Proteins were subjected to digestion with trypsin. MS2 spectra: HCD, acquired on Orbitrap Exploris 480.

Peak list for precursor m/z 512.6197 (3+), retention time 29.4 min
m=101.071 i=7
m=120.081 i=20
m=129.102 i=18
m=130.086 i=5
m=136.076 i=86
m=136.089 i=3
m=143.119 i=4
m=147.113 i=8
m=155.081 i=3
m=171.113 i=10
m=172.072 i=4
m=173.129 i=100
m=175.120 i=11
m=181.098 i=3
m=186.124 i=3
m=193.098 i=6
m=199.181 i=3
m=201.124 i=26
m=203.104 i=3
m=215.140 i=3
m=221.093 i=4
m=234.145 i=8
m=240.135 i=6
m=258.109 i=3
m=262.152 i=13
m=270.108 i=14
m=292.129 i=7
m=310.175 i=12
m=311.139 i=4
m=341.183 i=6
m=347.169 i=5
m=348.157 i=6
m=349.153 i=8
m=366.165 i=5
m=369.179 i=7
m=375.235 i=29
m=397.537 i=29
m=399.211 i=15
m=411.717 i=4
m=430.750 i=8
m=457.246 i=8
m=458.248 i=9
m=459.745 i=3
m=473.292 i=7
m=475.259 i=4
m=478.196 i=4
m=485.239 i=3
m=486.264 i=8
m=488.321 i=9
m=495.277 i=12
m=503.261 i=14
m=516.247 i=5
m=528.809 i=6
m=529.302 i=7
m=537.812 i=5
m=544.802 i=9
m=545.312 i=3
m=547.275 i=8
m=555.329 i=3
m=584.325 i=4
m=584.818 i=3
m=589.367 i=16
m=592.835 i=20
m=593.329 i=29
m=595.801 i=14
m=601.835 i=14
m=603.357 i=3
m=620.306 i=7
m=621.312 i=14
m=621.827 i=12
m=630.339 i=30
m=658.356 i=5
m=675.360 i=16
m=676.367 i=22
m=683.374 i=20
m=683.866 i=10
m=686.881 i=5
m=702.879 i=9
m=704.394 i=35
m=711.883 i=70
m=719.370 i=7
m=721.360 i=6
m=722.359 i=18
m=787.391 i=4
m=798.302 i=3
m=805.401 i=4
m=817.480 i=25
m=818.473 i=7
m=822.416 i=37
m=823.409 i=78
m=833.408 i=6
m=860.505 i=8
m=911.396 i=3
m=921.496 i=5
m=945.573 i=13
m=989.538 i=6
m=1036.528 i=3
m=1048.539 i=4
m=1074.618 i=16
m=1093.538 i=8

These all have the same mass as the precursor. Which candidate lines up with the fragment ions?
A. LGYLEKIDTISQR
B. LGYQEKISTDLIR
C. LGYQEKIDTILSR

(C)
Count the b and y ions that match: 8 for A, 12 for B and 17 for C.

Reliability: 99%
Annotation:
175.12  y1
262.15  y2
375.24  y3
488.32  y4
589.37  y5
704.39  y6
817.48  y7
945.57  y8
473.29  y8^2+
1074.62  y9
537.81  y9^2+
601.84  y10^2+
683.37  y11^2+
711.88  y12^2+
171.11  b2
719.37  b6
1048.54  b9
528.81  y9-18^2+
529.30  y9-17^2+
592.84  y10-18^2+
593.33  y10-17^2+
702.88  y12-18^2+
143.12  a2
349.15  int GYQ
478.20  int GYQE
101.07  imm Q
136.08  imm Y